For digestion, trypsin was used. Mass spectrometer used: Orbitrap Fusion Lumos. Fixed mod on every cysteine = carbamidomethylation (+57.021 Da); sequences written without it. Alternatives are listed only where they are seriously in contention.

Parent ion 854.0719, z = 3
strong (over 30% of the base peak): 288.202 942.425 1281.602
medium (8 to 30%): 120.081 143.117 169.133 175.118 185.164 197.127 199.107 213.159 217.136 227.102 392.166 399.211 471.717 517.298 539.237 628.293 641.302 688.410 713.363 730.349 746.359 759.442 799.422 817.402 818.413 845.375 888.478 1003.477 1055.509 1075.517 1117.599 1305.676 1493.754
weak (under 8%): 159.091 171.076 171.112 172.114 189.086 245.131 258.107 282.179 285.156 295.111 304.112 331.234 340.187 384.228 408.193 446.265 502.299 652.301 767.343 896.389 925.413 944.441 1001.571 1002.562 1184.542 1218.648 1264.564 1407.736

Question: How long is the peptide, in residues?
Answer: The peptide has 22 residues.

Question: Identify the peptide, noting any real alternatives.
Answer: MIM[+15.9949]FLDELGNVPELPDTTEHSR
Match confidence: fairly high, 95%

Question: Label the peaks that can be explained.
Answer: [(120.081, "imm(F)"), (143.117, "int. LG-CO"), (169.133, "int. VP-CO"), (171.112, "int. LG"), (175.118, "y1"), (197.127, "int. VP"), (199.107, "int. PE-CO"), (217.136, "a2"), (227.102, "int. PE"), (245.131, "b2"), (285.156, "int. LGN"), (295.111, "int. M[+15.9949]F"), (340.187, "int. PEL"), (392.166, "b3"), (399.211, "y3"), (408.193, "int. IM[+15.9949]F"), (471.717, "y8++"), (539.237, "b4"), (641.302, "y11++"), (730.349, "y6"), (767.343, "b6"), (845.375, "y7"), (896.389, "b7"), (925.413, "y8-NH3"), (942.425, "y8"), (1055.509, "y9"), (1184.542, "y10"), (1264.564, "y11-NH3"), (1281.602, "y11")]

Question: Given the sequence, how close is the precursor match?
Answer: theoretical_mz=854.0735; error=-1.8 ppm.

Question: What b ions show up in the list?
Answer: b2, b3, b4, b6 and b7.